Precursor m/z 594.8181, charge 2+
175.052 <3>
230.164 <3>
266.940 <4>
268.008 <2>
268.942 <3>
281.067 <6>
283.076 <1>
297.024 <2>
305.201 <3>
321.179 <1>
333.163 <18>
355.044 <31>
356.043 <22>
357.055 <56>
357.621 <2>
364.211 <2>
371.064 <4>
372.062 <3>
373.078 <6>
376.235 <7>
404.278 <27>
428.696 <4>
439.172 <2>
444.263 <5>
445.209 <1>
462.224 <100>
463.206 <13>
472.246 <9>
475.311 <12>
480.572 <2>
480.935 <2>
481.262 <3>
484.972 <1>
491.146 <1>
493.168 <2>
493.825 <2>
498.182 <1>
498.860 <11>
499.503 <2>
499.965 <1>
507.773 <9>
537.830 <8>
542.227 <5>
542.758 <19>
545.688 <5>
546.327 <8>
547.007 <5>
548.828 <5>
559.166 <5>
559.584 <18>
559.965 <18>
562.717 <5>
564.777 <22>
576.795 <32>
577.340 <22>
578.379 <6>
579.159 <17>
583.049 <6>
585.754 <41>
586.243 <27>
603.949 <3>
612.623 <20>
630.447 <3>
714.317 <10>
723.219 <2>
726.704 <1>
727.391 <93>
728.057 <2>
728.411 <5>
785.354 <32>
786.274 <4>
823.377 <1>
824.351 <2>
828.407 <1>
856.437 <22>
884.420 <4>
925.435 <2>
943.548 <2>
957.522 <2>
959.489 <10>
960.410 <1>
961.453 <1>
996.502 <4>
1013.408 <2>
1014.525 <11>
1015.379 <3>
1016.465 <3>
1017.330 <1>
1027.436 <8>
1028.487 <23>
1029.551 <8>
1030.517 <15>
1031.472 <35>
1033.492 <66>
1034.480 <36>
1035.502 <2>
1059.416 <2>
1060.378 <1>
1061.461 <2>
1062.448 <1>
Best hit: [+304.2071]-VAHDESAR
Match confidence: confident, 99%
Modifications: a TMTpro tag on the N-terminus
Monoisotopic mass: 1187.6219 Da
Mass error: -0.2 ppm
Matched intensity: 30%
Backbone bonds with an ion: 6 of 7
Protein's organism: Streptomyces formicae
Precursor neutral mass: 1187.622 Da
Order not fixed by the main ion series: H3-D4
Annotation:
462.224  y4
714.317  y6
785.354  y7
404.278  b1
475.311  b2
727.391  b4
364.211  b4++
856.437  b5
472.246  b6++
1014.525  b7
507.773  b7++
445.209  y4-NH3
925.435  b6-H2O
996.502  b7-H2O

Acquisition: Sample species: Streptomyces formicae. Protease for the digest: trypsin. Mass spectrometer: Orbitrap Eclipse. Fragmentation method: CID.